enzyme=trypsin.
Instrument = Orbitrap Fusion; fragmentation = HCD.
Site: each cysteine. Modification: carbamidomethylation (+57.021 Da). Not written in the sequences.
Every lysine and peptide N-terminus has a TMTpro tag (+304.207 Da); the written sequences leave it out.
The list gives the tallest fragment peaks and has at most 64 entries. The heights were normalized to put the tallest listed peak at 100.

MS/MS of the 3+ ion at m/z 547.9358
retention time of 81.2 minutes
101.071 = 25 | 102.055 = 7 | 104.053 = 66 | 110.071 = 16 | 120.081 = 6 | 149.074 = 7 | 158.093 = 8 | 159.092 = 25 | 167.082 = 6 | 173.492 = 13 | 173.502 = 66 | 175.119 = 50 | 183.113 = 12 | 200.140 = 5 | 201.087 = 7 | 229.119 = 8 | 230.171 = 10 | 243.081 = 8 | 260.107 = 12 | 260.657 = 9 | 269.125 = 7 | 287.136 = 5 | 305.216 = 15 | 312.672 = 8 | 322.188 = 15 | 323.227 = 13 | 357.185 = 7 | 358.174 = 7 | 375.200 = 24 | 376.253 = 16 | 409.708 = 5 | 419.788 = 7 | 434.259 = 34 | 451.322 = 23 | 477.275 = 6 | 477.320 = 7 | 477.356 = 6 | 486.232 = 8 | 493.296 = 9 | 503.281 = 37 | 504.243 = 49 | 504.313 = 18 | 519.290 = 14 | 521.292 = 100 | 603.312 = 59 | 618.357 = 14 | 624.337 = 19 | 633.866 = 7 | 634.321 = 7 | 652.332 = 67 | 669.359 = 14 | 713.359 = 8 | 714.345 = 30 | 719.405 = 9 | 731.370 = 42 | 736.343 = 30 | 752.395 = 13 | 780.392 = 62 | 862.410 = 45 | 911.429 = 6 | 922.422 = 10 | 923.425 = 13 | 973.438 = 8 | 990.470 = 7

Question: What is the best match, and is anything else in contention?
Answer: ESMQMQVEAER
ID confidence: very high, 99%
Also possible: -

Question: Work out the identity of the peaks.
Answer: imm Q = 101.071 | imm E = 102.055 | imm M = 104.053 | y1-NH3 = 158.093 | y1 = 175.119 | internal EA = 201.087 | internal VE = 229.119 | internal MQ = 260.107 | y2-NH3 = 287.136 | cleaved tag = 305.216 | y3-NH3 = 358.174 | y3 = 375.200 | b1 = 434.259 | y4-H2O = 486.232 | a2 = 493.296 | b2-H2O = 503.281 | y4 = 504.243 | b2 = 521.292 | y5 = 603.312 | a3 = 624.337 | b3-H2O = 634.321 | b3 = 652.332 | y6-H2O = 713.359 | y6-NH3 = 714.345 | y6 = 731.370 | a4 = 752.395 | b4 = 780.392 | y7 = 862.410 | b5 = 911.429 | y8-NH3 = 973.438 | y8 = 990.470

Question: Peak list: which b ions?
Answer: b1, b2, b3, b4 and b5.

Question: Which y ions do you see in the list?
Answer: y1, y3, y4, y5, y6, y7 and y8.

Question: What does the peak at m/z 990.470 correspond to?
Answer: The peak at m/z 990.470 belongs to y8, i.e. the last 8 residues (QMQVEAER), charge 1+.

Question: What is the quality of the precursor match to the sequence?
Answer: Since the calculated m/z is 547.9347, the error works out to +2.0 ppm.